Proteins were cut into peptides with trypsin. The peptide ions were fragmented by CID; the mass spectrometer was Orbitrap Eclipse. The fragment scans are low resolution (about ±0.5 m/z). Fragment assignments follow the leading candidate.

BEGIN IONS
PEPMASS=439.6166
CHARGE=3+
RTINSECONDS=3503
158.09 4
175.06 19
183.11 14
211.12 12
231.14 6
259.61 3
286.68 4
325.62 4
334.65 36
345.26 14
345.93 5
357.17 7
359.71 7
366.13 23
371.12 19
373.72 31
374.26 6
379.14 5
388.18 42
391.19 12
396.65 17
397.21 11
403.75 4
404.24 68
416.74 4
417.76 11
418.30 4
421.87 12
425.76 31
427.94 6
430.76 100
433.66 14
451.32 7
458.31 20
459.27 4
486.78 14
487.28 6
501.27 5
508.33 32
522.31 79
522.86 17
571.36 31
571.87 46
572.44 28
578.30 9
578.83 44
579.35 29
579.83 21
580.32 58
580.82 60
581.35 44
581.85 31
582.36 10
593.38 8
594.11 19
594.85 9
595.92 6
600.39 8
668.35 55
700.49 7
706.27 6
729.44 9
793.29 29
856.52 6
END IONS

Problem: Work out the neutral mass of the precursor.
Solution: 1315.828 Da, found by subtracting 1.00728 from the m/z and multiplying the difference by 3.

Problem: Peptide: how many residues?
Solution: Residue count: 9.

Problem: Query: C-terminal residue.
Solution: The residue is arginine (R).

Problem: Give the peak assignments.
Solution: 175.06 [y1]; 345.26 [y3]; 458.31 [y4]; 571.36 [y5]; 700.49 [y6]; 856.52 [y8]; 231.14 [b1^2]; 373.72 [b4^2]; 430.76 [b5^2]; 486.78 [b6^2]; 522.31 [b7^2]; 571.87 [b8^2]; 158.09 [y1-NH3]; 501.27 [b2-NH3]; 600.39 [b3-NH3]; 433.66 [p-H2O^3]; 459.27 [y4 isotope]

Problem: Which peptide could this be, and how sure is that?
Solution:
  (+304.21)-RGVEIIAVR (99%)

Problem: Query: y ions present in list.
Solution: y1, y3, y4, y5, y6 and y8.

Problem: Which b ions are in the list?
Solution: b1, b4, b5, b6, b7 and b8.

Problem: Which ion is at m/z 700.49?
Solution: Ion y6 is the peak at m/z 700.49: the last 6 residues (EIIAVR), charge 1+.

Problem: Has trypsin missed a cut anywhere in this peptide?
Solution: n = 1; after R1.